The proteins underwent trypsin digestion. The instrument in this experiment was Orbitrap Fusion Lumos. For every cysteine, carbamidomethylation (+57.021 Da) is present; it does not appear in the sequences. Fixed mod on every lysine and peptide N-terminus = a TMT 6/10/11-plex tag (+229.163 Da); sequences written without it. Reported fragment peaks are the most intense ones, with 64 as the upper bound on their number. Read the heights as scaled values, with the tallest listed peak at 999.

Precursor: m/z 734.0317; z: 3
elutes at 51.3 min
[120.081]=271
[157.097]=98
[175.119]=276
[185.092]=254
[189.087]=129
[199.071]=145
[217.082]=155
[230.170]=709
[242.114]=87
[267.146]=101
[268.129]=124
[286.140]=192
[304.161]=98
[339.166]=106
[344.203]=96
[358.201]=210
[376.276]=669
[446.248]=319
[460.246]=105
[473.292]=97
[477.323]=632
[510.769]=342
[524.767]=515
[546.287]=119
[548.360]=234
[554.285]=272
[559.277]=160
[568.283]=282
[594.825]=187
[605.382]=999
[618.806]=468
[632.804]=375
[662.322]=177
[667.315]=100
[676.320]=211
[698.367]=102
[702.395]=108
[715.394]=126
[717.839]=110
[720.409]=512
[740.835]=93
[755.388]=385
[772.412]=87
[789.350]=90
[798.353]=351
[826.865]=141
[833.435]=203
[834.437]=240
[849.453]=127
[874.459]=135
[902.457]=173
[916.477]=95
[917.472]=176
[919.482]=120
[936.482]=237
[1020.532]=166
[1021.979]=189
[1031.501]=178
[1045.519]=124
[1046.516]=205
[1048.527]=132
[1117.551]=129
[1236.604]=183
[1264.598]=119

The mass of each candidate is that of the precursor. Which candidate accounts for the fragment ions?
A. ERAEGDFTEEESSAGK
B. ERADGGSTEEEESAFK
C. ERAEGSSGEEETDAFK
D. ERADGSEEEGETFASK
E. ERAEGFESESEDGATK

E, namely ERAEGFESESEDGATK.

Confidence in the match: near certain, 98%
Peak identities:
605.38: y4
230.17: tag ion
376.28: y1
477.32: y2
524.77: b7(2+)
720.41: y5
755.39: b5-NH3
632.80: b9(2+)
798.35: b12(2+)
568.28: b8(2+)
120.08: imm. F
936.48: y7
548.36: y3
676.32: b10(2+)
358.20: b4(2+)
1236.60: a9
1031.50: b7-NH3
902.46: b6-NH3
1020.53: a7
559.28: b8-H2O(2+)
217.08: int. ES
199.07: int. ES-H2O
826.87: b13(2+)
1048.53: b7
189.09: int. ES-CO
1117.55: b8-H2O
849.45: y6
715.39: b4
919.48: b6
1264.60: b9
702.40: y5-H2O
460.25: b6(2+)
698.37: b4-NH3
667.32: b10-H2O(2+)
740.84: b11(2+)
789.35: b12-H2O(2+)
772.41: b5